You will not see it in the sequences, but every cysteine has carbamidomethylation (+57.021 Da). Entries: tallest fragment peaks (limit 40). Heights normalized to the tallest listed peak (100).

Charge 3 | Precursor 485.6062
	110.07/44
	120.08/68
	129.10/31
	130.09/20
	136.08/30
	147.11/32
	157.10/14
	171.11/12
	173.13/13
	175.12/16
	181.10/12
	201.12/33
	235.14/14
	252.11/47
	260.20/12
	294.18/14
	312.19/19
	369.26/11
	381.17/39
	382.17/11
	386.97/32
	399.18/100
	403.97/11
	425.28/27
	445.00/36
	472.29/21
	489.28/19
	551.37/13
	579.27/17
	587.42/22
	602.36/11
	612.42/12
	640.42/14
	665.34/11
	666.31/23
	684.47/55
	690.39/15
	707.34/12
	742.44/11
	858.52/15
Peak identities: [(147.11, "y1"), (260.20, "y2"), (587.42, "y5"), (684.47, "y6"), (252.11, "b2"), (399.18, "b3"), (129.10, "y1-H2O"), (130.09, "y1-NH3"), (381.17, "b3-H2O"), (579.27, "b5-H2O"), (666.31, "b6-H2O"), (294.18, "int PTL-H2O"), (312.19, "int PTL"), (425.28, "int PTLL"), (110.07, "imm H"), (120.08, "imm F")]
Peptide call: HNFPTSSPTLLIK
Confidence: 99%
Elemental formula: C67H107N17O19; Calculated mass: 1453.7929 Da; Precursor mass error: +2.6 ppm; Explained intensity: 59%; Bond coverage: 6 of 12

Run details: Sample organism: Homo sapiens. Recorded for this sample: strain: HEK293T; material: cells; method: Q Exactive, data-dependent MS/MS. Peptides were generated by digestion with trypsin. Precursor fragmentation: HCD.